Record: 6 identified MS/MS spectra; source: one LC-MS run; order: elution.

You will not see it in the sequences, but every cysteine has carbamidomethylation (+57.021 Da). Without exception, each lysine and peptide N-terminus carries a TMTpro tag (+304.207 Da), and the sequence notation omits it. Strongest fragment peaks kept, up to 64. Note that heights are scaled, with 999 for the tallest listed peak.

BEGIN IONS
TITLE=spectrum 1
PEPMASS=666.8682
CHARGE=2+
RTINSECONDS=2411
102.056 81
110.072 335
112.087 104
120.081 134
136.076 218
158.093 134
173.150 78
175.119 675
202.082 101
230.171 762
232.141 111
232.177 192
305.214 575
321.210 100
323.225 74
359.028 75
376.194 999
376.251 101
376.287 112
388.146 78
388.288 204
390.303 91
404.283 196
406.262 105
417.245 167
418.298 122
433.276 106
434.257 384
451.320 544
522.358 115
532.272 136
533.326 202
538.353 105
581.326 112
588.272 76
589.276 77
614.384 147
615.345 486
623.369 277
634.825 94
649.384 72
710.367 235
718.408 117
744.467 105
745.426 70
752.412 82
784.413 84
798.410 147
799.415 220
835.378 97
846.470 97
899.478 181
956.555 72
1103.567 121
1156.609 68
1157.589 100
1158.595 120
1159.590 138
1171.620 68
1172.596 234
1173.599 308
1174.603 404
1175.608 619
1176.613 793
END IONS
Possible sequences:
  VEPLPDGSGR isolated at M+2 (prob. 99%)
Chemical formula: C51[13C]7H96N14[15N]2O19 | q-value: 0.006 | Stretches of unproven order: P3-L4, P5-D6, G7-S8
Peaks accounted for: 102.056 [Imm-E] | 112.087 [Imm-R-NH3] | 158.093 [y1-NH3] | 175.119 [y1] | 202.082 [int(GSG)] | 232.141 [y2] | 305.214 [whole tag] | 376.194 [y4] | 376.287 [a1] | 404.283 [b1] | 533.326 [b2] | 588.272 [y6] | 589.276 [y6 isotope] | 798.410 [y8] | 799.415 [y8 isotope] | 1156.609 [b9]

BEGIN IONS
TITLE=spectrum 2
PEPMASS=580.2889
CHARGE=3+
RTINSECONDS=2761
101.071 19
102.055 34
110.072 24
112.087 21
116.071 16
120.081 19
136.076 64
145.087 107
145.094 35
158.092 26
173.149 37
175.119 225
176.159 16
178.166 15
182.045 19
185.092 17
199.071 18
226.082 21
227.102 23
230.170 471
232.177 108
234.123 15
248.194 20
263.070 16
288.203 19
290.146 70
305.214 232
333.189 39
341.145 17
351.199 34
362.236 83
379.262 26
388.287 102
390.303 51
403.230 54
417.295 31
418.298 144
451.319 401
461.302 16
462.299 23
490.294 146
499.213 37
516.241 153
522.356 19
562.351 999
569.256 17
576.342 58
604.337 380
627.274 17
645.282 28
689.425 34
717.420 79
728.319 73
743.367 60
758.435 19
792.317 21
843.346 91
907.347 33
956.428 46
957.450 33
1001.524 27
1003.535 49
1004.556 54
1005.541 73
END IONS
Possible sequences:
  GQNLLDM(ox)EPEDR isolated at M+2 (prob. 99%)
Chemical formula: C65[13C]7H118N18[15N]2O27S | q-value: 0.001 | Stretches of unproven order: P9-E10
Peaks accounted for: 101.071 [Imm-Q] | 102.055 [Imm-E] | 112.087 [Imm-R-NH3] | 158.092 [y1-NH3] | 175.119 [y1] | 290.146 [y2] | 305.214 [whole tag] | 362.236 [b1] | 462.299 [a2] | 490.294 [b2] | 499.213 [y4-NH3] | 516.241 [y4] | 576.342 [a3] | 604.337 [b3] | 627.274 [y5-H2O] | 645.282 [y5] | 689.425 [a4] | 717.420 [b4] | 728.319 [y6-CH4SO] | 792.317 [y6] | 843.346 [y7-CH4SO] | 907.347 [y7] | 956.428 [y8-CH4SO]

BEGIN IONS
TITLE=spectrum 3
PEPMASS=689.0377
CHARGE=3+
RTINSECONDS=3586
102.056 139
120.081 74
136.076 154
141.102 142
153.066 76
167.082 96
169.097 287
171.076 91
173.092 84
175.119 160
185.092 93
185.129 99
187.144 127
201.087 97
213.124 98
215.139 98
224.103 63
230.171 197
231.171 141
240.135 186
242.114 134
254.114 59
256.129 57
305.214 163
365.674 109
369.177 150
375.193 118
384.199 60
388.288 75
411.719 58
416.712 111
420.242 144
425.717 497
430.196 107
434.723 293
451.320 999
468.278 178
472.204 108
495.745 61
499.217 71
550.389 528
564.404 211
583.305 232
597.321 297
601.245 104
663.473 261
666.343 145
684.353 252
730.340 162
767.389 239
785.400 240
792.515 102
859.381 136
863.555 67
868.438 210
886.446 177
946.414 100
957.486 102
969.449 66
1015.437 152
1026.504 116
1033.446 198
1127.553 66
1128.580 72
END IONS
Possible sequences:
  DYM(ox)ESSPAAELVK isolated at M+1 (prob. 99%)
Chemical formula: C78[13C]14H148N16[15N]4O30S | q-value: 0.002 | Stretches of unproven order: P7-A8
Peaks accounted for: 102.056 [Imm-E] | 136.076 [Imm-Y] | 240.135 [int(PAA)] | 256.129 [int(SPA)] | 305.214 [whole tag] | 369.177 [int(PAAE)] | 420.242 [b1] | 451.320 [y1] | 550.389 [y2] | 583.305 [b2] | 663.473 [y3] | 666.343 [b3-CH4SO] | 730.340 [b3] | 792.515 [y4] | 859.381 [b4] | 863.555 [y5] | 946.414 [b5] | 969.449 [b6-CH4SO] | 1015.437 [b6-H2O] | 1033.446 [b6]

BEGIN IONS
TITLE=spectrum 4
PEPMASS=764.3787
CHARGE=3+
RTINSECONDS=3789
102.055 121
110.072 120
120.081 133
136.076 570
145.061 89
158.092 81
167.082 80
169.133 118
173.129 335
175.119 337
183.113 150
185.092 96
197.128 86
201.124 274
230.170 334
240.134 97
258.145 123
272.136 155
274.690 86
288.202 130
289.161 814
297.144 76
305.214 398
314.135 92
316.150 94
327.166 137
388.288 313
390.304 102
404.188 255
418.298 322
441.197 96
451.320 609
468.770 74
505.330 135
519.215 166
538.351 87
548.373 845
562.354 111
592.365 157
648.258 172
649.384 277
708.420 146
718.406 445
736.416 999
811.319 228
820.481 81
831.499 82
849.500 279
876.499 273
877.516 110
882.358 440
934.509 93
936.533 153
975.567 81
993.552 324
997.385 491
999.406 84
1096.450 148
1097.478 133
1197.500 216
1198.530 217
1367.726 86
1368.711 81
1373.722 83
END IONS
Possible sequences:
  ISSGSISGVTVDAYEDDNR isolated at M+2 (prob. 99%)
Chemical formula: C89[13C]7H154N24[15N]2O38 | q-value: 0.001 | Stretches of unproven order: none
Peaks accounted for: 102.055 [Imm-E] | 136.076 [Imm-Y] | 145.061 [int(SG)] | 158.092 [y1-NH3] | 173.129 [int(SI-CO)] | 175.119 [y1] | 183.113 [int(SI-H2O)] | 201.124 [int(SI)] | 240.134 [int(GSI-H2O)] | 258.145 [int(GSI)] | 272.136 [y2-NH3] | 289.161 [y2] | 305.214 [whole tag] | 316.150 [int(TVD)] | 390.304 [a1] | 404.188 [y3] | 418.298 [b1] | 505.330 [b2] | 519.215 [y4] | 592.365 [b3] | 648.258 [y5] | 649.384 [b4] | 708.420 [a5] | 718.406 [b5-H2O] | 736.416 [b5] | 811.319 [y6] | 849.500 [b6] | 882.358 [y7] | 936.533 [b7] | 993.552 [b8] | 997.385 [y8] | 1096.450 [y9] | 1197.500 [y10]

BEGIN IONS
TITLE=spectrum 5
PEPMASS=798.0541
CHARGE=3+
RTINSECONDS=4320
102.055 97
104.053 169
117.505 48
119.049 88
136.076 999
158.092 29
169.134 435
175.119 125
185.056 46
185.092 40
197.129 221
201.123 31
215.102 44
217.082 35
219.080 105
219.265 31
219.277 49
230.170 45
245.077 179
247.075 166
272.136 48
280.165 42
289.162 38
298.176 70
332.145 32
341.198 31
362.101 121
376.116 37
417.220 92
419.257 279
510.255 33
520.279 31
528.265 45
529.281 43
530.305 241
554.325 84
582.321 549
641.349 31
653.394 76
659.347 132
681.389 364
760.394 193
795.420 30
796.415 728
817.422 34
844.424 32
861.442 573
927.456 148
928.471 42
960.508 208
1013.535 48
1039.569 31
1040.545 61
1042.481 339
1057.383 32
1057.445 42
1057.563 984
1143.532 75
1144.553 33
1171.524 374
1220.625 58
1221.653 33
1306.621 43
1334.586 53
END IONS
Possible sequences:
  NYVDMDEYPVTTELQNR isolated at M+1 (prob. 99%)
Chemical formula: C97[13C]7H160N24[15N]2O36S | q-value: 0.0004 | Stretches of unproven order: none
Peaks accounted for: 102.055 [Imm-E] | 104.053 [Imm-M] | 136.076 [Imm-Y] | 158.092 [y1-NH3] | 169.134 [int(PV-CO)] | 175.119 [y1] | 197.129 [int(PV)] | 201.123 [int(VT)] | 215.102 [int(VD)] | 217.082 [int(DE-CO)] | 219.080 [int(DM-CO)] | 245.077 [int(DE)] | 247.075 [int(DM)] | 272.136 [y2-NH3] | 280.165 [int(PVT-H2O)] | 289.162 [y2] | 298.176 [int(PVT)] | 332.145 [int(TTE)] | 362.101 [int(DMD)] | 376.116 [int(MDE)] | 417.220 [y3] | 419.257 [b1] | 520.279 [y9-H2O^2+] | 528.265 [int(PVTTE)] | 529.281 [y9^2+] | 530.305 [y4] | 554.325 [a2] | 582.321 [b2] | 641.349 [int(PVTTEL)] | 653.394 [a3] | 659.347 [y5] | 681.389 [b3] | 760.394 [y6] | 796.415 [b4] | 861.442 [y7] | 927.456 [b5] | 960.508 [y8] | 1040.545 [y9-NH3] | 1042.481 [b6] | 1057.563 [y9] | 1143.532 [a7] | 1171.524 [b7] | 1220.625 [y10] | 1334.586 [b8]

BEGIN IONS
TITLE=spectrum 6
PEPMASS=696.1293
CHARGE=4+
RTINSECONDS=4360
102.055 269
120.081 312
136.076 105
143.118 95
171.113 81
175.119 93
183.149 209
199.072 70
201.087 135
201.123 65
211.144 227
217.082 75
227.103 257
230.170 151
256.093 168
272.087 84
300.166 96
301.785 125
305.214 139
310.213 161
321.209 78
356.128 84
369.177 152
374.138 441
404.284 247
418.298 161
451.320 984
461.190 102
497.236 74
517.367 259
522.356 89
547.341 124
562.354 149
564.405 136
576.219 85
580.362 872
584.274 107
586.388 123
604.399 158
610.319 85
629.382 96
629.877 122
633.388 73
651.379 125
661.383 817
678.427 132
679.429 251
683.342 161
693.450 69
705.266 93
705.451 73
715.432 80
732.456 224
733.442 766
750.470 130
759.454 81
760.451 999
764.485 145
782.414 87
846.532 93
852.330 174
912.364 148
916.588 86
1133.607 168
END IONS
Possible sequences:
  IENVPEM(ox)PLVVSDSAEAVEK isolated at M+1 (prob. 90%)
Chemical formula: C109[13C]14H204N24[15N]4O41S | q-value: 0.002 | Stretches of unproven order: P5-E16
Peaks accounted for: 102.055 [Imm-E] | 143.118 [int(AV-CO)] | 171.113 [int(AV)] | 183.149 [int(PL-CO)] | 201.087 [int(AE)] | 211.144 [int(PL)] | 227.103 [int(PE)] | 305.214 [whole tag] | 310.213 [int(PLV)] | 356.128 [int(PEM(ox)-H2O)] | 374.138 [int(PEM(ox))] | 418.298 [b1] | 451.320 [y1] | 547.341 [b2] | 562.354 [y2-H2O] | 580.362 [y2] | 584.274 [int(PEM(ox)PL)] | 633.388 [a3] | 661.383 [b3] | 679.429 [y3] | 683.342 [int(PEM(ox)PLV)] | 732.456 [y4-H2O] | 733.442 [y4-NH3] | 750.470 [y4] | 760.451 [b4]

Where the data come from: organism=Arabidopsis thaliana. Conditions of this sample: material: seedlings; medium: MS solid medium. Cleaved with trypsin. Instrument: Q Exactive HF (fragmentation by HCD).